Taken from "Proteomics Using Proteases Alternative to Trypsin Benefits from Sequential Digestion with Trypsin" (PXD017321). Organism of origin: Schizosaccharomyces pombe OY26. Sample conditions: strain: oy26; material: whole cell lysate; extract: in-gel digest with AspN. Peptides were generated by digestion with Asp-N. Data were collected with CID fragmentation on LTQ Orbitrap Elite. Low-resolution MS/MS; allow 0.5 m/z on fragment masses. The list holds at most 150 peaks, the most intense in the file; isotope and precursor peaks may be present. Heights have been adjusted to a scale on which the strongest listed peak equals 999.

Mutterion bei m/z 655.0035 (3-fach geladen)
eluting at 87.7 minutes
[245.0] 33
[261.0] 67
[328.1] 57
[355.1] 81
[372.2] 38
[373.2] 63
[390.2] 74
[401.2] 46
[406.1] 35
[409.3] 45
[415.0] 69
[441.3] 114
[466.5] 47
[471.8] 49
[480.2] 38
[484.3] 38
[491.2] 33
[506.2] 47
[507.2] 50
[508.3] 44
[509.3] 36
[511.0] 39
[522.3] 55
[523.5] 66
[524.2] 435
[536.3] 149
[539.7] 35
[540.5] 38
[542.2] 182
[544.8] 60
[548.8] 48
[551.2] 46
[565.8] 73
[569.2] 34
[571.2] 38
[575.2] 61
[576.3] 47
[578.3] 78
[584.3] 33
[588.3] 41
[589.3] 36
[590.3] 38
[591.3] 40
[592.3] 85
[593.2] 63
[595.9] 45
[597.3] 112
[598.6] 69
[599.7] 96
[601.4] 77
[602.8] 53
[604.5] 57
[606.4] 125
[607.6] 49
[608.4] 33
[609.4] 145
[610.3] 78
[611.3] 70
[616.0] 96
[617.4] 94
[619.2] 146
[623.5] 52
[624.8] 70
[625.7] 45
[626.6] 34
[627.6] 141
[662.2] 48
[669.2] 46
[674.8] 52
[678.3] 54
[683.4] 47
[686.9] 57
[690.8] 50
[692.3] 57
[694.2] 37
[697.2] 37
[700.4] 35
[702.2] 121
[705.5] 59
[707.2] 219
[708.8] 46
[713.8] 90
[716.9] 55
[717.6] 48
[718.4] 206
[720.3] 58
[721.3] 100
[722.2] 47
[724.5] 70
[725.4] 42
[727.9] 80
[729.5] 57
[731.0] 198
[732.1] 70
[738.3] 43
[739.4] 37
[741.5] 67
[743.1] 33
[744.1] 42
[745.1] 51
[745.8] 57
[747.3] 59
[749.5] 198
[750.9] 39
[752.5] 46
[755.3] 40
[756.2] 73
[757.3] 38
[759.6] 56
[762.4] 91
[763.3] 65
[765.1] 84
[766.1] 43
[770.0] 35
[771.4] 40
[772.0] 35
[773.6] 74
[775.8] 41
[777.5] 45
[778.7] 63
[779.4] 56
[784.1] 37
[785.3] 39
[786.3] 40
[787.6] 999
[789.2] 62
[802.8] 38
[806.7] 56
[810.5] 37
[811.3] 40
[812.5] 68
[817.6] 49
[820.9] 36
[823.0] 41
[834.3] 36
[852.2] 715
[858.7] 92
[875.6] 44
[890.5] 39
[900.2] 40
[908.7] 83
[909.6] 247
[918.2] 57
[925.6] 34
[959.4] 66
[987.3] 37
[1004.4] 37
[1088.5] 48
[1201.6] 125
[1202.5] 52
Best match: DRLYNSPIEIKMLENQ (confidence 0.99)
Mods: none; Intensity explained: 24%; Bonds covered: 7 of 15; Protein match: Transmembrane 9 superfamily protein C1105.08 (SPBC1105.08, Q9Y819); Protein positions: 94-109; Order not fixed by the main ion series: D1-S6, P7-E9, K11-M12
Ions assigned:
| m/z | ion |
|---|---|
| 390.2 | y3 |
| 592.3 | b10-H2O++ |
| 606.4 | b15+++ |
| 721.3 | a6 |
| 731.0 | b12++ |
| 749.5 | b6 |
| 762.4 | y6 |
| 787.6 | b13++ |
| 852.2 | b14++ |
| 1088.5 | b9 |
| 1201.6 | b10 |
| 1202.5 | b10 M+1 |